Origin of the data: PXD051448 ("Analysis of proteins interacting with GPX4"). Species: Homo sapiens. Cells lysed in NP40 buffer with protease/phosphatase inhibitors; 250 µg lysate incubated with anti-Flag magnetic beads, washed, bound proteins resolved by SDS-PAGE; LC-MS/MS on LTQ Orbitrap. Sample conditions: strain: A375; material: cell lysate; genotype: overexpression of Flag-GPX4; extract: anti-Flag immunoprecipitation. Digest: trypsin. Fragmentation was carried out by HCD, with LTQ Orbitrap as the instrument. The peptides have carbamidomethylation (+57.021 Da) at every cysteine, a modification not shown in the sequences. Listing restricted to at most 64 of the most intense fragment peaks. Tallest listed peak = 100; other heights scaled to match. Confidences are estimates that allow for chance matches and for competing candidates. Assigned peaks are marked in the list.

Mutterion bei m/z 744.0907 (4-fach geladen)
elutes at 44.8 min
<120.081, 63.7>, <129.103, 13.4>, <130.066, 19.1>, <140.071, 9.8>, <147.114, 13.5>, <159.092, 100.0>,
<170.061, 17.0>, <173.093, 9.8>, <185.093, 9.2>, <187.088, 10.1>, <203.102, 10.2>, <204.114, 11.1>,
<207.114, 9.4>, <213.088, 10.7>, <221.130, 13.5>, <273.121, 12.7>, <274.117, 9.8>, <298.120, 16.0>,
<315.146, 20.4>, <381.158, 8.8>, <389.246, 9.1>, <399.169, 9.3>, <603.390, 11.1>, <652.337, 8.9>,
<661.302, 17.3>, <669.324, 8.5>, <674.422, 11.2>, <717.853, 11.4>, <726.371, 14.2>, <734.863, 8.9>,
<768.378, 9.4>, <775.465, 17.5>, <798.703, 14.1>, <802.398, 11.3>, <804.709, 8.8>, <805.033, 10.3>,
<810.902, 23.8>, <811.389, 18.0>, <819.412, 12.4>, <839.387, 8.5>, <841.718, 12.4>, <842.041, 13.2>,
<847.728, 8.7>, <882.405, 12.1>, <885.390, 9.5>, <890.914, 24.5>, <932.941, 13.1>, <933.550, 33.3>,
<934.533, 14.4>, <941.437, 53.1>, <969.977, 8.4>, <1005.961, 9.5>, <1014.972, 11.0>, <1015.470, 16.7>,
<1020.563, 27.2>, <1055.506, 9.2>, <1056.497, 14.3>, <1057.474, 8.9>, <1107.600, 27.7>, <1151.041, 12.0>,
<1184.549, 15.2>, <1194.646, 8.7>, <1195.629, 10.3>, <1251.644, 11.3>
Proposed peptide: no confident match